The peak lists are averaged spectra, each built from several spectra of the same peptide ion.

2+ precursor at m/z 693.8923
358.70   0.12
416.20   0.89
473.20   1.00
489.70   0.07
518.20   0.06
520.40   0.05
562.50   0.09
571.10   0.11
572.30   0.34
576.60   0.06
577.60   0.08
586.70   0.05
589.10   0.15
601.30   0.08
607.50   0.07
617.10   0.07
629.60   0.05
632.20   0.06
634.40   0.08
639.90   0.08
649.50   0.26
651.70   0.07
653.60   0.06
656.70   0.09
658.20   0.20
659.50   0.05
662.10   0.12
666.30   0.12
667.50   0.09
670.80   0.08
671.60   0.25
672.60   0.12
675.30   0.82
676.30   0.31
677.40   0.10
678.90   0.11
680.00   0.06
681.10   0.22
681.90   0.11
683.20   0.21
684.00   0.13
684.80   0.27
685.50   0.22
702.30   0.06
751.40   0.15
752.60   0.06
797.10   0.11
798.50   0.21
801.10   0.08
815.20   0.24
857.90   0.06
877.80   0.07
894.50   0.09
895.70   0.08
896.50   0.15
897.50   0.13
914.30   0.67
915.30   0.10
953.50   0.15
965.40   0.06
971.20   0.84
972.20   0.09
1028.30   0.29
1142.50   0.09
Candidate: MISSAVILVGGPSR (prob. 99%)
Molecular formula: C60H107N17O18S | Calculated monoisotopic mass: 1385.7701 Da | Intensity explained: 37% | Bond coverage: 6 of 13 | From protein: Probable mannose-1-phosphate guanyltransferase (SPBC13G1.02, O60064) | Organism: Schizosaccharomyces pombe
Assigned peaks:
  473.20 y5
  416.20 y4
  914.30 b9
  572.30 y6
  684.80 prec-H2O(2+)
  798.50 y8
  589.10 b6
  896.50 b9-H2O
  953.50 b10-H2O
  571.10 b6-H2O
  915.30 b9 M+1
  1142.50 y12
  702.30 b7

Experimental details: The sample originates from Schizosaccharomyces pombe. Fragmentation mode: CID. Fragments were measured at unit resolution, so match them within 0.5 m/z.